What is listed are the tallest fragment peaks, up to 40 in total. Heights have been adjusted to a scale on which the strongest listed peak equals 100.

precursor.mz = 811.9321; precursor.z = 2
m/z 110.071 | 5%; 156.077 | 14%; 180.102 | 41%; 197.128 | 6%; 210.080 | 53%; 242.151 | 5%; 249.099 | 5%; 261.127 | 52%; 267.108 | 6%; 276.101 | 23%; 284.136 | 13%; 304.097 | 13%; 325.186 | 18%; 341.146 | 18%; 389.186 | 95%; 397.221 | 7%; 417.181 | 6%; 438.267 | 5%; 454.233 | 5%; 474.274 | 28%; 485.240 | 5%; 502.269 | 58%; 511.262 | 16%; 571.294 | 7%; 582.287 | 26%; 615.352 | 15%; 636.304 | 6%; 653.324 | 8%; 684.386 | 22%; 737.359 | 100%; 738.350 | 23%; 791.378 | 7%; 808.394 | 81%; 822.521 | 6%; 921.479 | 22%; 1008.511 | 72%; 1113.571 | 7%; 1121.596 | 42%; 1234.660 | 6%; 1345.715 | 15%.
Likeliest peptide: IM[Oxidation]QLISIAPENLQH - very high
PTMs: oxidation on M2
Theoretical neutral mass: 1621.8498 Da
Mass error: -0.1 ppm
Explained intensity: 78%
Protein match: Fanconi anemia group D2 protein (FANCD2, Q9BXW9)
Position in protein: 196-209
Neutral mass: 1621.850 Da
Identified fragments:
m/z 110.071 | 5% imm. H; 156.077 | 14% y1; 180.102 | 41% n/a; 197.128 | 6% b2-CH4SO; 210.080 | 53% n/a; 242.151 | 5% QL internal; 249.099 | 5% n/a; 261.127 | 52% b2; 267.108 | 6% y2-NH3; 276.101 | 23% M[Oxidation]Q internal; 284.136 | 13% y2; 304.097 | 13% n/a; 325.186 | 18% b3-CH4SO; 341.146 | 18% PEN internal; 389.186 | 95% b3; 397.221 | 7% y3; 417.181 | 6% n/a; 438.267 | 5% n/a; 454.233 | 5% PENL internal; 474.274 | 28% a4; 485.240 | 5% b4-NH3; 502.269 | 58% b4; 511.262 | 16% y4; 571.294 | 7% n/a; 582.287 | 26% PENLQ internal; 615.352 | 15% b5; 636.304 | 6% n/a; 653.324 | 8% n/a; 684.386 | 22% n/a; 737.359 | 100% y6; 738.350 | 23% n/a; 791.378 | 7% n/a; 808.394 | 81% y7; 822.521 | 6% n/a; 921.479 | 22% y8; 1008.511 | 72% y9; 1113.571 | 7% n/a; 1121.596 | 42% y10; 1234.660 | 6% n/a; 1345.715 | 15% y12-NH3.

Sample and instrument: The sample analysed here came from Homo sapiens. Fragmentation: HCD.